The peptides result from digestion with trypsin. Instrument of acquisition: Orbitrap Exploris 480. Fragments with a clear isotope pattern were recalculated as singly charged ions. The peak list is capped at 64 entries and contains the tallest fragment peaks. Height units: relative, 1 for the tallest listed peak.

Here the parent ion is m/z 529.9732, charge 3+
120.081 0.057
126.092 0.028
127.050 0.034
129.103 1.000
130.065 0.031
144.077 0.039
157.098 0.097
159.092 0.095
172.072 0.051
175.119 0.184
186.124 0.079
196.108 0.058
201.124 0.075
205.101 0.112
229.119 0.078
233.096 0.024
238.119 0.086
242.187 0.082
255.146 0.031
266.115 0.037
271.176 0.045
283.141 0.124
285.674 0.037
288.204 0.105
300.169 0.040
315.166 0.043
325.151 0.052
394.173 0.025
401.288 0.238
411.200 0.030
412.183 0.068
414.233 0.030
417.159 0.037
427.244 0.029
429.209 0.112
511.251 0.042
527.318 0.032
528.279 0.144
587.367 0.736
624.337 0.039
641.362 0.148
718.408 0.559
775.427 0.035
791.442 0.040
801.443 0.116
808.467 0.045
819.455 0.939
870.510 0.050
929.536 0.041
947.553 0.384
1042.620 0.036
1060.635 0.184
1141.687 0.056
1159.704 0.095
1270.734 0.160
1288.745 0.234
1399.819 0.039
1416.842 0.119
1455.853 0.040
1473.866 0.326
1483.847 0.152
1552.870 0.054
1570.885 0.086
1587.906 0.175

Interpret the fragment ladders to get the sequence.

For precursor m/z 529.9732 and charge 3+: neutral mass 1586.898 Da.

Starting from water plus a proton (19.018), the y series reads from the C-terminus:
y1 175.119: +156.101 = R
y2 288.204: +113.085 = L/I
y3 401.288: +113.084 = L/I
y4 587.367: +186.079 = W
y5 718.408: +131.041 = M
y6 819.455: +101.047 = T
y7 947.553: +128.098 = K
y8 1060.635: +113.082 = L/I
y9 1159.704: +99.069 = V
y10 1288.745: +129.041 = E
y11 1416.842: +128.097 = K
y12 1473.866: +57.024 = G
The whole peptide (MH+) lies 114.04 above the last y ion, matching N

b series read N-terminus first; origin at a proton (1.007):
b2 172.072: +171.065 = a gap (could be G + N, in either order)
b3 300.169: +128.097 = K
b4 429.209: +129.040 = E
b5 528.279: +99.070 = V
b6 641.362: +113.083 = L/I
b8 870.510: +229.148 = a gap (could be K + T, in either order)

The peptide in the match is NGKEVLKTMWLLR, at 1586.897 Da by calculation. The mass differences alone cannot distinguish L from I.

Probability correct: 99%
Fragment annotation:
175.119 y1+
288.204 y2+
401.288 y3+
587.367 y4+
718.408 y5+
819.455 y6+
947.553 y7+
1060.635 y8+
1159.704 y9+
1288.745 y10+
1416.842 y11+
1473.866 y12+
172.072 b2+
300.169 b3+
429.209 b4+
528.279 b5+
641.362 b6+
870.510 b8+
271.176 y2-NH3+
285.674 y4-NH3++
801.443 y6-H2O+
929.536 y7-H2O+
1042.620 y8-H2O+
1141.687 y9-H2O+
1270.734 y10-H2O+
1399.819 y11-NH3+
1455.853 y12-H2O+
283.141 b3-NH3+
411.200 b4-H2O+
412.183 b4-NH3+
511.251 b5-NH3+
624.337 b6-NH3+
427.244 b8-NH3++
144.077 a2+
1587.906 precursor+
186.124 internal GK
201.124 internal EV-CO
205.101 internal TM-CO
229.119 internal EV
233.096 internal TM
242.187 internal LK
315.166 internal GKE
414.233 internal GKEV
159.092 Imm-W